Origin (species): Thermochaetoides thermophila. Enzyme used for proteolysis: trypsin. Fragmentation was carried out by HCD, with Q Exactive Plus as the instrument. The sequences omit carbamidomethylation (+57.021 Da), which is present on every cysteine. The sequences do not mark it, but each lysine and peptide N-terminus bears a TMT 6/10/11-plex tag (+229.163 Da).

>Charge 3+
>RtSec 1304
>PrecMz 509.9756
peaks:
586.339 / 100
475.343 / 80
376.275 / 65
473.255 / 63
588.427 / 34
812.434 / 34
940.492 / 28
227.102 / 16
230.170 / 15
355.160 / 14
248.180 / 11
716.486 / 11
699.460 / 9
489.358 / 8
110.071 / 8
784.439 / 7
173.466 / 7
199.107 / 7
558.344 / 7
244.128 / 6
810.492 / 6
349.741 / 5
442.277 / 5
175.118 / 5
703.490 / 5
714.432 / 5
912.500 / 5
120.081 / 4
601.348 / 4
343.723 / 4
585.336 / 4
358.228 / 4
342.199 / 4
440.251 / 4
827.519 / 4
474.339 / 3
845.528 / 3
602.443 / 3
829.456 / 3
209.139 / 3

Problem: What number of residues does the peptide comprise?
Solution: 9 amino acid residues.

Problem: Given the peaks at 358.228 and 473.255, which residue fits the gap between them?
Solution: The residue mass of aspartate (D) is 115.027, which matches the gap of 115.027.

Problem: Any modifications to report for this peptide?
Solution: No reportable modification.

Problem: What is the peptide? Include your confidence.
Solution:
* QDLPEQLVK 0.99

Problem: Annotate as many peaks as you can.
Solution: {"199.11": "int(PE-CO)", "227.10": "int(PE)", "230.17": "whole tag", "355.16": "int(PEQ)", "358.23": "b1", "376.28": "y1", "473.26": "b2", "475.34": "y2", "558.34": "a3", "586.34": "b3", "588.43": "y3", "699.46": "y4-NH3", "716.49": "y4", "784.44": "a5", "812.43": "b5", "827.52": "y5-H2O", "845.53": "y5", "912.50": "a6", "940.49": "b6"}

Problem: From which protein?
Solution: Arsenite methyltransferase (CTHT_0041800, G0SAC6, Chaetomium thermophilum), residues 185 to 193.

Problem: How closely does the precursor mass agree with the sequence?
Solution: Referenced to the computed m/z of 509.9764, the error is -1.6 ppm.

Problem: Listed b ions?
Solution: b1, b2, b3, b5 and b6.

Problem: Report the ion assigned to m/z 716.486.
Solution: You are looking at y4 at m/z 716.486, which corresponds to the last 4 residues (QLVK), charge 1+.